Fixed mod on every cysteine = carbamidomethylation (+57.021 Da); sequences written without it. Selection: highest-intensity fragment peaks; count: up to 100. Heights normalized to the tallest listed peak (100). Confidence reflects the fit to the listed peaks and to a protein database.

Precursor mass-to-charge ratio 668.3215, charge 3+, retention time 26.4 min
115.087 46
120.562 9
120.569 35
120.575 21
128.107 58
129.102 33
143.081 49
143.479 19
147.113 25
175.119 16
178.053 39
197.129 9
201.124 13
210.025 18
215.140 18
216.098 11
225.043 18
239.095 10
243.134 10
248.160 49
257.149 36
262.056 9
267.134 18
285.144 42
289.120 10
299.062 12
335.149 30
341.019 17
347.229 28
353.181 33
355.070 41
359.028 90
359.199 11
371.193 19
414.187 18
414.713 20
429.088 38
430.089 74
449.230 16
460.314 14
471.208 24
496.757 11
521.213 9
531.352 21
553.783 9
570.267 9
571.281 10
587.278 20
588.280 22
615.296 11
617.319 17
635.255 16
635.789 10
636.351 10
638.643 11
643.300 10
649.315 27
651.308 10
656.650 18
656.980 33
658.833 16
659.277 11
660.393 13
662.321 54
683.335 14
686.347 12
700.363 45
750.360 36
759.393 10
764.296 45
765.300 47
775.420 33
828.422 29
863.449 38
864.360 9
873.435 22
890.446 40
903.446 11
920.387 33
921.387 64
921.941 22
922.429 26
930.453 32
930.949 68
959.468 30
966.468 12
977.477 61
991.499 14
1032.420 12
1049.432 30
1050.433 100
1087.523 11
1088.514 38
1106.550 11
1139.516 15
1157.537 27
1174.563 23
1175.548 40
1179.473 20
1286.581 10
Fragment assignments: y1 +K 147.113, y2 +T 248.160, y3 +V 347.229, y4 +L 460.314, y5 +A 531.352, y6 +E 660.393, y7 +D 775.420, y8 +D 890.446, y9 +S 977.477, y10 +Q(-nh3) 1088.514, y11 +S 1175.548, y11^2+ 588.280, y17^2+ 930.949, y18^2+ +A 966.468, b2 +AA 143.081, b6 587.278, b7 +I 700.363, b8 +Q 828.422, b8^2+ 414.713, y1-H2O 129.102, y9-H2O 959.468, y11-H2O 1157.537, y12-NH3 1286.581, y12-H2O^2+ 643.300, y17-H2O^2+ 921.941, y17-NH3^2+ 922.429, b7-NH3 683.335, b9-H2O^2+ 449.230, a2 115.087, precursor-H2O^3+ 662.321
Best hit: AANSKDIQSQ(-nh3)SDDEALVTK (confidence 70%)
Observed mass: 2001.943 Da

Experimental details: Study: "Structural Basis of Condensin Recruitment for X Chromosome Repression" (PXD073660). Biological source: Caenorhabditis elegans. The study asks how the C. elegans dosage compensation condensin IDC is recruited to the X chromosomes and identifies SDC-3 as an adaptor binding the DPY-27 elbow. Purified recombinant condensin IDC subcomplexes and SDC-3 fragments were cross-linked with BS3 and analysed by cross-linking mass spectrometry to support cryo-EM structural modelling. Conditions of this sample: treatment: BS3 cross-linking; dose: 0.5 mM BS3; extract: in-gel trypsin digest of cross-linked bands. Enzyme used for proteolysis: trypsin. These spectra were measured on Orbitrap Ascend.